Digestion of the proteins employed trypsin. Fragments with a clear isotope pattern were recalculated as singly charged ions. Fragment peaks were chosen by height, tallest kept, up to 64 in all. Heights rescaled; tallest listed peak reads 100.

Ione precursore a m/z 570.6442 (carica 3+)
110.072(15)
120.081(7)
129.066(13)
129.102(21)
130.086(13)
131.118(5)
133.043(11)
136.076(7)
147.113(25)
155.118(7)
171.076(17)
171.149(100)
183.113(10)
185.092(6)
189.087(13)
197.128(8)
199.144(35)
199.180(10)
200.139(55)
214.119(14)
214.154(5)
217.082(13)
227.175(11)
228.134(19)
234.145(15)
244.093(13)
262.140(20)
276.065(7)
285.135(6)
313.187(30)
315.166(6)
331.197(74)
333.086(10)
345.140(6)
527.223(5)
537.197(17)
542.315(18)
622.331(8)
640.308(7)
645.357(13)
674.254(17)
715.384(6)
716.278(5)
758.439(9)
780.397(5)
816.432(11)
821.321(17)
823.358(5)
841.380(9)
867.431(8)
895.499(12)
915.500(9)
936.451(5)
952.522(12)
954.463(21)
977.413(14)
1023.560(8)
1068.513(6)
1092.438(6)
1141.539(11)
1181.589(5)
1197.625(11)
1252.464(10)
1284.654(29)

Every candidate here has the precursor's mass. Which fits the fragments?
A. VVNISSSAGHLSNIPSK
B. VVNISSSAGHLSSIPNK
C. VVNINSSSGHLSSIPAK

Pick A, VVNISSSAGHLSNIPSK. Tally of matched b and y ions: 12 for A, 10 for B and 4 for C.

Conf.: 99%
What each peak is: 147.113 y1+ | 234.145 y2+ | 331.197 y3+ | 645.357 y6+ | 758.439 y7+ | 895.499 y8+ | 952.522 y9+ | 1023.560 y10+ | 1197.625 y12+ | 1284.654 y13+ | 199.144 b2+ | 313.187 b3+ | 129.102 y1-H2O+ | 130.086 y1-NH3+ | 171.149 a2+ | 129.066 int. AG | 185.092 int. PS | 200.139 int. NI-CO | 214.119 int. VN | 228.134 int. NI | 315.166 int. NIS | 110.072 H immonium